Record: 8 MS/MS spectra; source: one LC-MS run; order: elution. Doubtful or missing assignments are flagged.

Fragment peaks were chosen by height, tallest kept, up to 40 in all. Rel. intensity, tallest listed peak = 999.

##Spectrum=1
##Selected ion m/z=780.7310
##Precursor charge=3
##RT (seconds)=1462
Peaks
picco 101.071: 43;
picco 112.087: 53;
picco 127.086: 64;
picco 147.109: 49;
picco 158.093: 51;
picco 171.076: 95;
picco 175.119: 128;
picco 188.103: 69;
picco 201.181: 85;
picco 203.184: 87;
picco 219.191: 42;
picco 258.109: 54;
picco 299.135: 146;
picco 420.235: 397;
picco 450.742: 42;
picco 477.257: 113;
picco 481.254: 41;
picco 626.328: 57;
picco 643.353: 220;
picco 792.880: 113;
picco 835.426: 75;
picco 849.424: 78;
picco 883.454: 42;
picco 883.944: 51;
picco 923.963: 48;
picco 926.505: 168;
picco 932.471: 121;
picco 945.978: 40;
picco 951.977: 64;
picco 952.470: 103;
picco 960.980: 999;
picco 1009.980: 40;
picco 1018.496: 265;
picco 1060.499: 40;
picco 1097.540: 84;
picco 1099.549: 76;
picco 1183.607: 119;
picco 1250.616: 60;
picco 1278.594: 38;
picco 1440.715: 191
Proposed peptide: [iTRAQ8plex]-DGPP[Oxidation]GRP[Oxidation]GSP[Oxidation]GSP[Oxidation]GLP[Oxidation]GQIGR (35%)
Observed mass: 2339.171 Da
Fragment assignments:
101.071,imm Q
112.087,imm R-NH3
158.093,y1-NH3
171.076,internal-P[Oxidation]G
175.119,y1
258.109,internal-P[Oxidation]GS
299.135,internal-P[Oxidation]GQ
420.235,b1
450.742,b6++
477.257,b2
626.328,y6-NH3
643.353,y6
792.880,b14++
849.424,b15++
883.454,b6-NH3
883.944,y18++
923.963,y19-NH3++
926.505,y9
932.471,y19++
951.977,y20-H2O++
952.470,y20-NH3++
960.980,y20++
1183.607,y12
1440.715,y15

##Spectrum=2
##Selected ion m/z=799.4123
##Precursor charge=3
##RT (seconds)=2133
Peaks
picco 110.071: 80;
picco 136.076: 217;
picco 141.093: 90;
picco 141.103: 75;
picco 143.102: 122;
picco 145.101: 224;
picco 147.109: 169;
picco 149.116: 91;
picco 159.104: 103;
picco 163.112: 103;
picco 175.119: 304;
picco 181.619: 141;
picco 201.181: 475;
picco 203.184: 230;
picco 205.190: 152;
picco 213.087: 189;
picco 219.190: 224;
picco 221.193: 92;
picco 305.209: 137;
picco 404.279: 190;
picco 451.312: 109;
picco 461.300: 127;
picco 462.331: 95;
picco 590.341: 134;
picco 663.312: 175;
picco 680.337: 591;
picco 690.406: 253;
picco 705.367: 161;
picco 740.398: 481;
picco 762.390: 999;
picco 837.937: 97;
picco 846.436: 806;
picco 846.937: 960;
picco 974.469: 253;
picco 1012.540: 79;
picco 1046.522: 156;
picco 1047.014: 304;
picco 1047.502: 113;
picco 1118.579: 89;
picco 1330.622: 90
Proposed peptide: [iTRAQ8plex]-VEGDPD[Carbamidomethyl]FYK[iTRAQ8plex]PGTSYR (30%)
Observed mass: 2395.215 Da
Fragment assignments:
136.076,imm Y
175.119,y1
305.209,tag ion
404.279,b1
590.341,b3
663.312,y6-NH3
680.337,y6
705.367,b4
846.436,y11++
846.937,y11++ M+1
974.469,b6
1012.540,internal-PD[Carbamidomethyl]FYK[iTRAQ8plex]

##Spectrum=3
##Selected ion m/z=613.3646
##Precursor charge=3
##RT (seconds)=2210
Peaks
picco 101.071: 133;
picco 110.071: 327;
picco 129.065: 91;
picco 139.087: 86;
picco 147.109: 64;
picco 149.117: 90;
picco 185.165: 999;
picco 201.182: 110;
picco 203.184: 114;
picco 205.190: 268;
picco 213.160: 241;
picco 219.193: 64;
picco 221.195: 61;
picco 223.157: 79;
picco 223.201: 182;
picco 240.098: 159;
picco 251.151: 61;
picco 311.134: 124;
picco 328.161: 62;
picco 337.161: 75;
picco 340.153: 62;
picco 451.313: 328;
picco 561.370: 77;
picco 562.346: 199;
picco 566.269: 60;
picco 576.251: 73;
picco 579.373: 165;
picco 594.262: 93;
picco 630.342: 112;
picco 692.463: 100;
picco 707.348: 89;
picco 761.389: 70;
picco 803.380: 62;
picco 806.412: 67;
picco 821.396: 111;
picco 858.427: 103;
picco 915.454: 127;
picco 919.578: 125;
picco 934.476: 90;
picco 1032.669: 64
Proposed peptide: VIEQAQHINLLQK[iTRAQ8plex] (99%)
Mods: an iTRAQ 8-plex tag on K13
Monoisotopic mass: 1837.0728 Da
Bond coverage: 6 of 12
Observed mass: 1837.072 Da
Fragment assignments:
101.071,imm Q
110.071,imm H
185.165,a2
213.160,b2
251.151,internal-HI
328.161,internal-QAQ
337.161,internal-AQH
451.313,y1
562.346,y2-NH3
579.373,y2
692.463,y3
806.412,b7
919.578,y5
1032.669,y6

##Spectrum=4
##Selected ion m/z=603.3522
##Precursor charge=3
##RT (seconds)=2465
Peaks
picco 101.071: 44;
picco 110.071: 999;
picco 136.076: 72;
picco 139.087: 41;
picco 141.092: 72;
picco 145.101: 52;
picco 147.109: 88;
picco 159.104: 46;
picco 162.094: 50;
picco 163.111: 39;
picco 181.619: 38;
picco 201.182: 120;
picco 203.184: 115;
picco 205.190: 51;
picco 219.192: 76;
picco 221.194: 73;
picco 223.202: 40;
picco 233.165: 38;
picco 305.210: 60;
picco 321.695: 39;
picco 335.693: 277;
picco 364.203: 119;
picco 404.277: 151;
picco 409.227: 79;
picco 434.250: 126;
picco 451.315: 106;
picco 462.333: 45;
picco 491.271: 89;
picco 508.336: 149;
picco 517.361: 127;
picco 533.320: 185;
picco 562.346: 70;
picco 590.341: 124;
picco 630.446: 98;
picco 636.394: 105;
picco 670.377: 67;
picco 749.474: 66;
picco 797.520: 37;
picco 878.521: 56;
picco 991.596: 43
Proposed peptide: no peptide assigned
Observed mass: 1807.035 Da

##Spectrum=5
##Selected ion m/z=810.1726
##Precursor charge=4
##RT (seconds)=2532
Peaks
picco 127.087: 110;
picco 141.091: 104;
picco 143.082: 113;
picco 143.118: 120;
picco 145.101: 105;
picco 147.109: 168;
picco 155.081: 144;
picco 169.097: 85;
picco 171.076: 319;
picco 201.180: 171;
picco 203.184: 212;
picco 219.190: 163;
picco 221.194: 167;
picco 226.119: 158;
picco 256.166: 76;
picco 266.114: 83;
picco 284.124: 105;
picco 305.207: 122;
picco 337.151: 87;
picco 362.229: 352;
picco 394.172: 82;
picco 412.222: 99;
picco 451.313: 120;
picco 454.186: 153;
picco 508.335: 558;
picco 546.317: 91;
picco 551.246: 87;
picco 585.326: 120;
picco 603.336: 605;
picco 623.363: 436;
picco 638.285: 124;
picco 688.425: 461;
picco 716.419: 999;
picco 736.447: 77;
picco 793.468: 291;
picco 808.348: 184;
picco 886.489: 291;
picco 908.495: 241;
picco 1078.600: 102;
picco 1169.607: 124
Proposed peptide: [iTRAQ8plex]-GPSGLP[Oxidation]GP[Oxidation]P[Oxidation]GPP[Oxidation]GSP[Oxidation]GIQGPAGLDGLDGK[iTRAQ8plex] (30%)
Observed mass: 3236.661 Da
Fragment assignments:
127.087,internal-GP-CO
143.082,internal-P[Oxidation]G-CO
155.081,internal-GP
169.097,internal-PA
171.076,internal-P[Oxidation]G
226.119,internal-GPA
284.124,internal-P[Oxidation]GP[Oxidation]
362.229,b1
451.313,y1
508.335,y2
546.317,b3
551.246,internal-P[Oxidation]GP[Oxidation]P[Oxidation]GP
585.326,b4-H2O
603.336,b4
623.363,y3
688.425,a5
716.419,b5
736.447,y4
793.468,y5
886.489,b7
908.495,y6
1078.600,y8
1169.607,b10

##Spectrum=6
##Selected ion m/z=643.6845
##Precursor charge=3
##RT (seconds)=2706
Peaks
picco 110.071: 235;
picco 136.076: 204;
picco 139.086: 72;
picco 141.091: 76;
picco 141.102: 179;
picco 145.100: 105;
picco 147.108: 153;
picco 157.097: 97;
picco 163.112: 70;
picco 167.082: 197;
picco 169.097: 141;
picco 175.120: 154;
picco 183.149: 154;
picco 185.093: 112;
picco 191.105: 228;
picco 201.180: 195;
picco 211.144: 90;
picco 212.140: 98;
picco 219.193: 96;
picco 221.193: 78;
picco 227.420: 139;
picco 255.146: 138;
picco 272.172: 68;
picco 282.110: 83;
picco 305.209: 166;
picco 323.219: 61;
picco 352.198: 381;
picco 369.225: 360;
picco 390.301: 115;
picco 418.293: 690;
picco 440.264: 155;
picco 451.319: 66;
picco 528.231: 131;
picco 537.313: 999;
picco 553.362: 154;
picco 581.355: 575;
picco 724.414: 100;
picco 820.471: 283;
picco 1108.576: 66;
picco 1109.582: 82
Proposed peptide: [iTRAQ8plex]-IYPLSDDPSVPAPPR as its M+1 isotope (99%)
Mods: an iTRAQ 8-plex tag on the N-terminus
Monoisotopic mass: 1927.0358 Da
Bond coverage: 8 of 14
Observed mass: 1928.032 Da (M+1 peak)
Fragment assignments:
136.076,imm Y
141.102,internal-PA-CO
157.097,internal-PS-CO
167.082,internal-PS-H2O
169.097,internal-PA
175.120,y1
183.149,internal-PL-CO
185.093,internal-PS
211.144,internal-PL
255.146,y2-NH3
272.172,y2
352.198,y3-NH3
369.225,y3
390.301,a1
418.293,b1
440.264,y4
528.231,internal-PLSDD
537.313,y5
553.362,a2
581.355,b2
820.471,y8
1108.576,b7
1109.582,b7 M+1

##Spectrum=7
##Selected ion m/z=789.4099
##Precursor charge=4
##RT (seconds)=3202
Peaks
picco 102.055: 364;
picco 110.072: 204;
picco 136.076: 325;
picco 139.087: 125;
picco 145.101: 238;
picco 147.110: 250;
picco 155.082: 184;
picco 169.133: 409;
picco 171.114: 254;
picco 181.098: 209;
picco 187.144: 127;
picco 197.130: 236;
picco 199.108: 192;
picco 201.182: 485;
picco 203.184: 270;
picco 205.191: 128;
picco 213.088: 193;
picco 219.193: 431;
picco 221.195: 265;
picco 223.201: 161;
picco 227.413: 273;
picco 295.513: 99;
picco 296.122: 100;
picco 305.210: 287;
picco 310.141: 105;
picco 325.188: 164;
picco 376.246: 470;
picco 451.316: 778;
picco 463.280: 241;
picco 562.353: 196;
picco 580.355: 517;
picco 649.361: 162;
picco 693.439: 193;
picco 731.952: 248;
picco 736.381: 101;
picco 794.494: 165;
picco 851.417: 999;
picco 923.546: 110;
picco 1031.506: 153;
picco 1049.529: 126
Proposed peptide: [iTRAQ8plex]-ASWSDPTEETGPVAGILDTETLEK[iTRAQ8plex] (90%)
Mods: an iTRAQ 8-plex tag on the N-terminus and an iTRAQ 8-plex tag on K24
Monoisotopic mass: 3153.6179 Da
Bond coverage: 11 of 23
Observed mass: 3153.610 Da
Cleavage: one end was not made by the enzyme
Fragment assignments:
102.055,imm E
305.210,tag ion
325.188,internal-GPVA
376.246,b1
451.316,y1
463.280,b2
562.353,y2-H2O
580.355,y2
649.361,b3
693.439,y3
736.381,b4
794.494,y4
851.417,b5
923.546,y5
1031.506,b7-H2O
1049.529,b7

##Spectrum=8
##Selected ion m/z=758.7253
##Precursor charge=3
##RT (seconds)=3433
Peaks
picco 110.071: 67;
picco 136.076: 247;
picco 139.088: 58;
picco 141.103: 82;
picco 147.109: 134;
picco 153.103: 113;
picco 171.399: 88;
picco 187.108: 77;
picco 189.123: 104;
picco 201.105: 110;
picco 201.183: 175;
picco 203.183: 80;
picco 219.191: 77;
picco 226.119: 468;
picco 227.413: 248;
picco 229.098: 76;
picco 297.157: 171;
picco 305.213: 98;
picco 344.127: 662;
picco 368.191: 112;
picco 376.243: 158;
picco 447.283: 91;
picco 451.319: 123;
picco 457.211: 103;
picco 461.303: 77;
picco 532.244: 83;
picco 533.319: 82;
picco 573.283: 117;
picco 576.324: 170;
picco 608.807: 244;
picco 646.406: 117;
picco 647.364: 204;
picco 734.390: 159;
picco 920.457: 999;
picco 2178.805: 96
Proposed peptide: [iTRAQ8plex]-AAEASGEPQAAASLLAPMDLG (90%)
Mods: an iTRAQ 8-plex tag on the N-terminus
Monoisotopic mass: 2273.1516 Da
Bond coverage: 8 of 20
Source protein: Alkaline phosphodiesterase I (ENPP1, A0A452FZ57)
Observed mass: 2273.154 Da
Cleavage: one end was not made by the enzyme
Fragment assignments:
189.123,y2
305.213,tag ion
344.127,internal-PMD
368.191,internal-PQAA
376.243,b1
447.283,b2
457.211,internal-PMDL
532.244,y5
576.324,b3
647.364,b4
734.390,b5
920.457,b7

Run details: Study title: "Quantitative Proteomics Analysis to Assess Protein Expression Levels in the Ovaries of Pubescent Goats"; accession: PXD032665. Sample source (organism): Capra hircus. Conditions of this sample: strain: Anhui white goat; material: ovary; itraq mix: prepubertal and pubertal ovaries. Digestion: trypsin. The data come from Q Exactive HF.